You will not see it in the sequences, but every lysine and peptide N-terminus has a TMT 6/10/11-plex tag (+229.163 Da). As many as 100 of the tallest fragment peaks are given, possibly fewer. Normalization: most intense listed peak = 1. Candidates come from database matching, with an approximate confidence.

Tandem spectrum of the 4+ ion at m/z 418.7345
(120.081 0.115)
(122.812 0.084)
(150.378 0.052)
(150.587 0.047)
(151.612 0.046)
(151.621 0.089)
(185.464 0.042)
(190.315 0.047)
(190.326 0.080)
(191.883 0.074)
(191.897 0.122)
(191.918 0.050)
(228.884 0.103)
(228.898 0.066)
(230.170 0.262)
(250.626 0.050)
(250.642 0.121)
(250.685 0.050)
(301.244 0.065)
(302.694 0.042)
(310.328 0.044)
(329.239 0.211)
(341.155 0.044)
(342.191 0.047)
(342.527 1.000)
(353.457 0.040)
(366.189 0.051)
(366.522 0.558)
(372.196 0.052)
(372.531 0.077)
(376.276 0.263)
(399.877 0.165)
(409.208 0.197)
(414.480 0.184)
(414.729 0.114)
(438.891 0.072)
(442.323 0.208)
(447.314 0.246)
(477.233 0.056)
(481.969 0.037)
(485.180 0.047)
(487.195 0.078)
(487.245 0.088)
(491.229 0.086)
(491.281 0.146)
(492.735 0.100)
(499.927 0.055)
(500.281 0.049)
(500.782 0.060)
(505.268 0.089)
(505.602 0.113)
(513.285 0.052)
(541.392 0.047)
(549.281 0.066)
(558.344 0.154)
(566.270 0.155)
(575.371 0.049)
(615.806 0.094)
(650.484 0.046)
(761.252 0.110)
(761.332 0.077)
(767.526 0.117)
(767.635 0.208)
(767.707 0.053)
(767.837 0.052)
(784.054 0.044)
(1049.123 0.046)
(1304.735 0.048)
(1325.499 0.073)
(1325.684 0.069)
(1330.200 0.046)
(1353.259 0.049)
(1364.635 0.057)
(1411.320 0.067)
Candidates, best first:
1. VIVFAQGDQAK + a calcium ion in place of two protons (+37.947 Da) (site open) - 90%
Protein: Large ribosomal subunit protein uL1 (rplA, A0A0D6U4U2) | Observed mass: 1670.909 Da
Peaks accounted for:
ion	m/z
immonium F	120.08
tag ion	230.17
a1	301.24
b1	329.24
y1	376.28
p-NH3(4+)	414.48
p-NH3(4+)+i	414.73
b2	442.32
y2	447.31
y7(2+)	492.74
b3	541.39
y3-NH3	558.34
y8(2+)	566.27
y3	575.37
y9(2+)	615.81
y10-H2O	1325.68

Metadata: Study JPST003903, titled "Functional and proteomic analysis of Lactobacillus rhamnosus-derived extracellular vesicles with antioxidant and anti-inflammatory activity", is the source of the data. organism=Lacticaseibacillus rhamnosus. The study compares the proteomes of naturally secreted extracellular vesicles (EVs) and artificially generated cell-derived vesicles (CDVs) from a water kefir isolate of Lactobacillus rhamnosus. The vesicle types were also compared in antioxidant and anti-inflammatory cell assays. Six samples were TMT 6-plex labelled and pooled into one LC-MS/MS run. Sample details: strain: BS-Pro-8 (KCTC 15876BP); material: bacterial vesicles (extracellular vesicles and cell-derived vesicles, pooled); method: TMT 6-plex, nano-LC C18, Orbitrap Exploris 480; tmt channels: extracellular vesicles and cell-derived vesicles. The peptides result from digestion with trypsin. Fragmented using HCD.